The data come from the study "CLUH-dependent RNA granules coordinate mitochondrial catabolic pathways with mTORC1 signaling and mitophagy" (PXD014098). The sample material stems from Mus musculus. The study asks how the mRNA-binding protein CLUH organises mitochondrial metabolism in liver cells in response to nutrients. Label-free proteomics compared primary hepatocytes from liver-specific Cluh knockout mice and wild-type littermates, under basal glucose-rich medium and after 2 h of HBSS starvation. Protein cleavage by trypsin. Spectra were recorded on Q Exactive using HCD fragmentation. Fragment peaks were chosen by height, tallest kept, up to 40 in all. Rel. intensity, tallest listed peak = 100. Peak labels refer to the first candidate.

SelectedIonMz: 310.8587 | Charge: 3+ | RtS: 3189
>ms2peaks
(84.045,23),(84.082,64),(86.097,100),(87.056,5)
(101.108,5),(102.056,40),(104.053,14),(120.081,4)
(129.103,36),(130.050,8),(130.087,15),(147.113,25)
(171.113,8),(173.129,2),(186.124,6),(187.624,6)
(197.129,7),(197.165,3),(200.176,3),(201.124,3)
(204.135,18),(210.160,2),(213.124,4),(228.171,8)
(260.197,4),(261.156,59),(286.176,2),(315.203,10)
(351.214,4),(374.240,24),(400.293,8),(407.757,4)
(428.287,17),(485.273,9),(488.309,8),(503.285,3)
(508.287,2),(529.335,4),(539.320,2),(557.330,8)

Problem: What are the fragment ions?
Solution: 147.113 is y1; 204.135 is y2; 261.156 is y3; 374.240 is y4; 187.624 is y4^2+; 503.285 is y5; 228.171 is b2; 315.203 is b3; 428.287 is b4; 557.330 is b5; 129.103 is y1-18; 130.087 is y1-17; 186.124 is y2-18; 485.273 is y5-18; 210.160 is b2-18; 539.320 is b5-18; 101.108 is a1; 200.176 is a2; 400.293 is a4; 529.335 is a5; 171.113 is LG internal; 173.129 is SL-28 internal; 201.124 is SL internal; 84.045 is imm(E-18); 84.082 is imm(K-17); 86.097 is imm(L/I); 102.056 is imm(E)

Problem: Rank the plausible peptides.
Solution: KVSLELGGK (prob. 0.99)

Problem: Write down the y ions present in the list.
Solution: y1, y2, y3, y4 and y5.

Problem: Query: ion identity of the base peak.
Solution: Peak m/z 86.097 -> imm(L/I): the immonium ion of leucine or isoleucine.